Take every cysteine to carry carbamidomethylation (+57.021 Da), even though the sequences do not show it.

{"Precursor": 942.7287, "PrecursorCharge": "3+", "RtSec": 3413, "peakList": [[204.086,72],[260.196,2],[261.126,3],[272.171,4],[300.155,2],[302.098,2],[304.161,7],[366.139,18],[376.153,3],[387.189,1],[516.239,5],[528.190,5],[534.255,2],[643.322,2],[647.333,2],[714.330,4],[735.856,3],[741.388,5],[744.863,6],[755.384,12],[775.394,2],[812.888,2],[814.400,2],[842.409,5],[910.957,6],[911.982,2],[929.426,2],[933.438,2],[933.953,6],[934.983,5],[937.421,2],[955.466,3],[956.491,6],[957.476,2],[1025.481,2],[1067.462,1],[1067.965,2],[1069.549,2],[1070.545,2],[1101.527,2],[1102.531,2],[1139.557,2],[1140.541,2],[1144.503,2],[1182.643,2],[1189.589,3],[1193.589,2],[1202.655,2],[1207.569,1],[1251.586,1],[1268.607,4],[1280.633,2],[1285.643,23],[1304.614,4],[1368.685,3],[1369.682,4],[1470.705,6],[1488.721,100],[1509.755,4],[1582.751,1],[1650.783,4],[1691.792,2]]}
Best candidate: ALDSFLQSYN[Glycan:HexNAc2Hex7]K
Chance of being right: 90%
Other possibilities: none
Formula: C116H184N16O64; Monoisotopic mass: 2825.1635 Da; Explained intensity: 63%; Bond coverage: 8 of 10; From protein: Sodium/potassium-transporting ATPase subunit beta-2 (100120521, A0A7M7G561); Protein positions: 122-132; Observed mass: 2825.164 Da
Peak annotations: 204.086 -> ox HexNAc, 300.155 -> b3, 366.139 -> ox HexHexNAc, 387.189 -> b4, 516.239 -> b5-18, 528.190 -> ox Hex2HexNAc, 534.255 -> b5, 643.322 -> Y0^2, 647.333 -> b6, 744.863 -> Y1^2, 775.394 -> b7, 1025.481 -> b9, 1101.527 -> y9, 1102.531 -> y9+i, 1139.557 -> b10, 1285.643 -> Y0, 1488.721 -> Y1, 1691.792 -> Y2

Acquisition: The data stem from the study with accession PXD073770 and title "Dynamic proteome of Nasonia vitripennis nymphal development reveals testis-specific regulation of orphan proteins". The biological material was derived from Nasonia vitripennis. The peptides come from proteins digested with trypsin. Note that the instrument was Q Exactive HF.